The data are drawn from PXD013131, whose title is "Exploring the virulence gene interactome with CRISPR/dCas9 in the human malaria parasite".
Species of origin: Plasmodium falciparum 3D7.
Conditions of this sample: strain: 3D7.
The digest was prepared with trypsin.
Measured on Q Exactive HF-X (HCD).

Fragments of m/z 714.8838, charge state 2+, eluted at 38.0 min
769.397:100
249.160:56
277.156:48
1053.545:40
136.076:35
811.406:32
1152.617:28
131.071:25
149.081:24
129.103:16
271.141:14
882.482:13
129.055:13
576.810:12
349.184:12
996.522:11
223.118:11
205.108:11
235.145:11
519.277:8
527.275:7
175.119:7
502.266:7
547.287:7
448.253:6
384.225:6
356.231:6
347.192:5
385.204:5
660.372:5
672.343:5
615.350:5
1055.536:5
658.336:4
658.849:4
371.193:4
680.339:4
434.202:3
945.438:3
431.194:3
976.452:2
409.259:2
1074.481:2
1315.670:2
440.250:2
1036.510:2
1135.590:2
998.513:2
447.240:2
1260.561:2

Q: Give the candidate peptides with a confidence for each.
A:
- IYVGNLPSHVSSR (prob. 99%)

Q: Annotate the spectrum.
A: 175.119 is y1; 349.184 is y3; 448.253 is y4; 672.343 is y6; 769.397 is y7; 385.204 is y7++; 882.482 is y8; 996.522 is y9; 1053.545 is y10; 527.275 is y10++; 1152.617 is y11; 576.810 is y11++; 1315.670 is y12; 658.336 is y12++; 277.156 is b2; 547.287 is b5; 660.372 is b6; 1036.510 is y10-NH3; 1135.590 is y11-NH3; 249.160 is a2; 271.141 is int. VGN; 384.225 is int. VGNL; 434.202 is int. YVGN; 136.076 is Y immonium

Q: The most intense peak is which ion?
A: For m/z 769.397, the assignment is y7: the last 7 residues (PSHVSSR), charge 1+.

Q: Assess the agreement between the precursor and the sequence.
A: Taking 714.8833 as the calculated m/z, the error equals +0.7 ppm.

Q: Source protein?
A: Serine/arginine-rich splicing factor 1 (PF3D7_0517300, Q8I3T5), residues 10 to 22.